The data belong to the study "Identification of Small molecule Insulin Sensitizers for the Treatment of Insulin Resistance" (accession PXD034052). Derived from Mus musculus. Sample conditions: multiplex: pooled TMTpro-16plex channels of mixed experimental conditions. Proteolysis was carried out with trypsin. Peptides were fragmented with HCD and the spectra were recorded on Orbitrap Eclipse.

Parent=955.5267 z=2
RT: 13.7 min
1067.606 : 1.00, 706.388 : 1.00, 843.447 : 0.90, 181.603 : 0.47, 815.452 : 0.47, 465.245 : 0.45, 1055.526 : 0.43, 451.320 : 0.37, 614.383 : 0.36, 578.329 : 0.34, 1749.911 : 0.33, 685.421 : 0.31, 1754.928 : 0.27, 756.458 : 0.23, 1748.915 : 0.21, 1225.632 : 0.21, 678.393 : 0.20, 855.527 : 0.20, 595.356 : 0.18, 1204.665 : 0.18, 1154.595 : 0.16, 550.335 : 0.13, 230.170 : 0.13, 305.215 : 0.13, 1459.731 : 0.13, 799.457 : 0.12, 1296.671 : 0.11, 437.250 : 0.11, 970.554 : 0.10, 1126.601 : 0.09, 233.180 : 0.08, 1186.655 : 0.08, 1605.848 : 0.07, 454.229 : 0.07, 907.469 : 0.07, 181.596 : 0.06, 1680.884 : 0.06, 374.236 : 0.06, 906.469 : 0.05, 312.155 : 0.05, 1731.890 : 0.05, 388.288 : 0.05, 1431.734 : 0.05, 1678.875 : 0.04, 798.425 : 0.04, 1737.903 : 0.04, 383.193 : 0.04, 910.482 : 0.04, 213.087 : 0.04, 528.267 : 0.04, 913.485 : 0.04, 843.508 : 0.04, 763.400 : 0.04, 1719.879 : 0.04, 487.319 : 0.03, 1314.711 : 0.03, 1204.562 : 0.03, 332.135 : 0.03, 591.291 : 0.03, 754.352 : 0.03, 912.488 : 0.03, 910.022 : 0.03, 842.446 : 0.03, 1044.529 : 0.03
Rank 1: [TMTpro]-C[Carbamidomethyl]LQHPDVAAYK[TMTpro]
Confidence in the match: 0.99
Other candidates: none found
Modified residues: a TMTpro tag on the N-terminus, carbamidomethylation on C1 and a TMTpro tag on K11
Molecular formula: C73[13C]14H138N18[15N]4O23S
Monoisotopic mass: 1909.0377 Da
Backbone bonds with an ion: 10 of 10
Observed mass: 1909.039 Da
Stretches of unproven order: none
Peak assignments: 1067.606 y7+ | 706.388 b3+ | 843.447 b4+ | 815.452 a4+ | 465.245 b1+ | 1055.526 b6+ | 451.320 y1+ | 614.383 y2+ | 578.329 b2+ | 685.421 y3+ | 756.458 y4+ | 1225.632 b8+ | 678.393 a3+ | 855.527 y5+ | 1204.665 y8+ | 1154.595 b7+ | 550.335 a2+ | 305.215 intact tag | 1459.731 b10+ | 1296.671 b9+ | 437.250 a1+ | 970.554 y6+ | 1126.601 a7+ | 1186.655 y8-H2O+ | 454.229 int PDVAA | 312.155 int PDV | 1431.734 a10+ | 383.193 int PDVA | 213.087 int PD | 528.267 b6++ | 1314.711 y9-H2O+